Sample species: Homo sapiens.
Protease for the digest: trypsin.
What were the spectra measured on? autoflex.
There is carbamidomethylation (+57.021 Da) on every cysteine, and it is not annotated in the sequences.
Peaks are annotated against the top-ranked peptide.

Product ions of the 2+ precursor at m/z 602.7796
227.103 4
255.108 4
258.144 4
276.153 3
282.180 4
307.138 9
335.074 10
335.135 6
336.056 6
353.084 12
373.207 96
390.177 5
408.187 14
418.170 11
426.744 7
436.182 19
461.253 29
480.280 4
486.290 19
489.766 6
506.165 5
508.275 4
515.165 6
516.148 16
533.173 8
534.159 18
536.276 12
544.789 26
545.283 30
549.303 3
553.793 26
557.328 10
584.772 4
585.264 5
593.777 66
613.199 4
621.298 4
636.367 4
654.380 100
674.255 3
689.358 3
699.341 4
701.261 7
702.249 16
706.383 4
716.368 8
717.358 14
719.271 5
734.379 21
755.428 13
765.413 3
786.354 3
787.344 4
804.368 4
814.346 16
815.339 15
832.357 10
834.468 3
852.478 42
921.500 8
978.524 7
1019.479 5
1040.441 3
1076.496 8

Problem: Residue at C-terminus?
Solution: Lysine, K.

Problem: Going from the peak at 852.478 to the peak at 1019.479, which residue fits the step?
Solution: Observed difference: 167.001. Matching residue: serine (S) with phosphorylation. Residue mass: 166.998.

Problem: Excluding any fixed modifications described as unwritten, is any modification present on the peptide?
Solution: Yes. To report: phosphorylation on S3.

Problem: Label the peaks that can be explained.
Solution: 276.15 is y2, 373.21 is y3, 486.29 is y4, 557.33 is y5, 654.38 is y6, 755.43 is y7, 852.48 is y8, 426.74 is y8^2+, 1019.48 is y9, 1076.50 is y10, 353.08 is b3, 719.27 is b7, 832.36 is b8, 258.14 is y2-H2O, 636.37 is y6-H2O, 834.47 is y8-H2O, 921.50 is y9-H3PO4, 461.25 is y9-H3PO4^2+, 978.52 is y10-H3PO4, 489.77 is y10-H3PO4^2+, 255.11 is b3-H3PO4, 335.07 is b3-H2O, 336.06 is b3-NH3, 533.17 is b5-H2O, 534.16 is b5-NH3, 621.30 is b7-H3PO4, 701.26 is b7-H2O, 702.25 is b7-NH3, 734.38 is b8-H3PO4, 814.35 is b8-H2O, 1040.44 is b10-H2O, 553.79 is prec-H3PO4^2+, 593.78 is prec-H2O^2+, 227.10 is int. PE, 282.18 is int. PAL, 480.28 is int. PTPAL, 508.28 is int. PALPE

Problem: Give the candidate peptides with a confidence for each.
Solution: QGS(+79.97)PTPALPEK
Confidence: confident

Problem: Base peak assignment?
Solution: m/z 654.380: y6, the last 6 residues (PALPEK), charge 1+.

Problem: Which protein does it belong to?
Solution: Tensin-1 (TNS1, Q9HBL0), residues 1483 to 1493.

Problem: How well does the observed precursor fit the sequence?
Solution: Theoretical m/z 602.7841; mass error -7.5 ppm.

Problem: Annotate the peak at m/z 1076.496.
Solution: The ion observed at m/z 1076.496 is y10. It represents the last 10 residues (GSPTPALPEK), charge 1+.